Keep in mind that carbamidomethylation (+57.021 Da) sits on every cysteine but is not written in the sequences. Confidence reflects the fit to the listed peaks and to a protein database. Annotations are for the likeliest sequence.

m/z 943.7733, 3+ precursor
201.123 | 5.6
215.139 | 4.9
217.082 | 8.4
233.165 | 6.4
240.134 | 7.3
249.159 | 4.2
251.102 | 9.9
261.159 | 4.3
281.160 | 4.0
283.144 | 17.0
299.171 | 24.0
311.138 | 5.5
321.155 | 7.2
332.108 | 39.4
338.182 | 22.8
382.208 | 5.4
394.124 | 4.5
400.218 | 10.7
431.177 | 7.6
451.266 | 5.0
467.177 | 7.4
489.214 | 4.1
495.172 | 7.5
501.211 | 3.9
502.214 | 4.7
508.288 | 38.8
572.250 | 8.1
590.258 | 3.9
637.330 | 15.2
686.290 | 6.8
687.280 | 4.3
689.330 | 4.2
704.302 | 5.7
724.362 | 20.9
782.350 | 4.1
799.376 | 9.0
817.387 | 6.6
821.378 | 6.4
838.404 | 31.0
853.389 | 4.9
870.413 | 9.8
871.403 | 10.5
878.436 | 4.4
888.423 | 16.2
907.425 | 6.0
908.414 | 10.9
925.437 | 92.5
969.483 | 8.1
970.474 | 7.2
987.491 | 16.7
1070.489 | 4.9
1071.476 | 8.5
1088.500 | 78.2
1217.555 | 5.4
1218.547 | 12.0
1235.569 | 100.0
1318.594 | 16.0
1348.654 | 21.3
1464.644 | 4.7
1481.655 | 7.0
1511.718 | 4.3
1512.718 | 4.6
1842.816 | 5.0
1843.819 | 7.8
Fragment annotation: y2+ +YR = 338.182, y3+ +L = 451.266, y4+ +G = 508.288, y5+ +E = 637.330, y6+ +S = 724.362, y7+ +N = 838.404, y8+ +S = 925.437, y9+ +Y = 1088.500, y10+ +F = 1235.569, y11+ +I = 1348.654, y12+ +Y = 1511.718, y15+ +TDD = 1842.816, b3+ +NAL = 299.171, b4+ +T = 400.218, b7+ +CGS = 704.302, b8+ +L = 817.387, b9+ +A = 888.423, b10+ +V = 987.491, b13+ +TDD = 1318.594, b14+ +Y = 1481.655, y2-NH3+ = 321.155, y7-NH3+ = 821.378, y8-H2O+ = 907.425, y8-NH3+ = 908.414, y9-H2O+ = 1070.489, y9-NH3+ = 1071.476, y10-H2O+ = 1217.555, y10-NH3+ = 1218.547, b3-H2O+ = 281.160, b4-H2O+ = 382.208, b7-H2O+ = 686.290, b7-NH3+ = 687.280, b8-H2O+ = 799.376, b9-H2O+ = 870.413, b10-H2O+ = 969.483, b10-NH3+ = 970.474, int. SL = 201.123, int. LT = 215.139, int. TD = 217.082, int. IF-CO = 233.165, int. YS = 251.102, int. IF = 261.159, int. FY-CO = 283.144, int. FY = 311.138, int. TDD = 332.108, int. DDY = 394.124, int. VTDD = 431.177, int. TDDY = 495.172, y12+ isotope = 1512.718, y15+ isotope = 1843.819
Match: NALTCGSLAVTDDYIFYSNSEGLYR [confident, 99%]
PTMs: only the fixed ones | Formula: C124H185N31O43S | Theoretical neutral mass: 2828.2963 Da | Precursor error: +0.6 ppm | Intensity explained: 91% | Bonds covered: 17 of 24 | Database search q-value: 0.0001 | From protein: Prolow-density lipoprotein receptor-related protein 1-like beta-propeller domain-containing protein (Cthe_2422, A3DI45) | Measured neutral mass: 2828.298 Da | Residues whose order the peaks leave open: N1-L3, C5-S7, T11-D13, Y24-R25

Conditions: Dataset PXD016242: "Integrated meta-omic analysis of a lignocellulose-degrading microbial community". Recorded for this sample: organism: SEM1b microbial consortium (Ruminiclostridium thermocellum, Coprothermobacter proteolyticus, Methanothermobacter thermautotrophicus and others); material: cells from culture; medium: spruce cellulose medium; time: 13 h. Enzyme: trypsin. The spectra come from Q Exactive, and fragmentation was by HCD.